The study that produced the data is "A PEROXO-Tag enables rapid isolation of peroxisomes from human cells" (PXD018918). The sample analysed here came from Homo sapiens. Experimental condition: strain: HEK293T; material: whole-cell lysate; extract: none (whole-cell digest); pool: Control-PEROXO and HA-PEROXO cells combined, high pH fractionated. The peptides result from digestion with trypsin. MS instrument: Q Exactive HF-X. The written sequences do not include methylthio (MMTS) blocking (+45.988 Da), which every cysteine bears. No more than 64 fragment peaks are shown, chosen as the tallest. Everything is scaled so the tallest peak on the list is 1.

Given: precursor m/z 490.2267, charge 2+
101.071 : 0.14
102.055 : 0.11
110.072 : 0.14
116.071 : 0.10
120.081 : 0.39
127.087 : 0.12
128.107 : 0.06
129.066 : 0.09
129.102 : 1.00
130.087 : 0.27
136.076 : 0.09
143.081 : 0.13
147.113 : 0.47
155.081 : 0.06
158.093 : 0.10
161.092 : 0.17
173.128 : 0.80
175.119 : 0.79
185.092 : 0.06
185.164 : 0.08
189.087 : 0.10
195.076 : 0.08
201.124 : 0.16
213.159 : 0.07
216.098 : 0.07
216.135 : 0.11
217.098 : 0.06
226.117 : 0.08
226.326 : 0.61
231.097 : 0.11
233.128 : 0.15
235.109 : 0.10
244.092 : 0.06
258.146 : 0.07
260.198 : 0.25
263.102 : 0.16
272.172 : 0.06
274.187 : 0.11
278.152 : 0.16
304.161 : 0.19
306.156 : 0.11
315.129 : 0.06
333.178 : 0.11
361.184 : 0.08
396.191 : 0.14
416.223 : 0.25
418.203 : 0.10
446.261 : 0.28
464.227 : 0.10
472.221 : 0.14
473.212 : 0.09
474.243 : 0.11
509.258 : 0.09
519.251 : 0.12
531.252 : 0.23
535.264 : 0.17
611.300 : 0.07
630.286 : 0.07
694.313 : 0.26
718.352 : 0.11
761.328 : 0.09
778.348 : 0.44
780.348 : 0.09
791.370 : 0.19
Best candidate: TSPYDSGPR
Chance of being right: 99%
Chemical formula: C41H62N12O16
Error: -1.9 ppm
Bond coverage: 6 of 8
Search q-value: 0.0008
Source protein: Glycosaminoglycan xylosylkinase (FAM20B, O75063)
Observed mass: 978.439 Da
Fragment assignments: 136.076 -> imm. Y; 158.093 -> y1-NH3+; 161.092 -> a2+; 175.119 -> y1+; 189.087 -> b2+; 258.146 -> a3+; 272.172 -> y2+; 396.191 -> y7++; 416.223 -> y4+; 531.252 -> y5+; 694.313 -> y6+; 791.370 -> y7+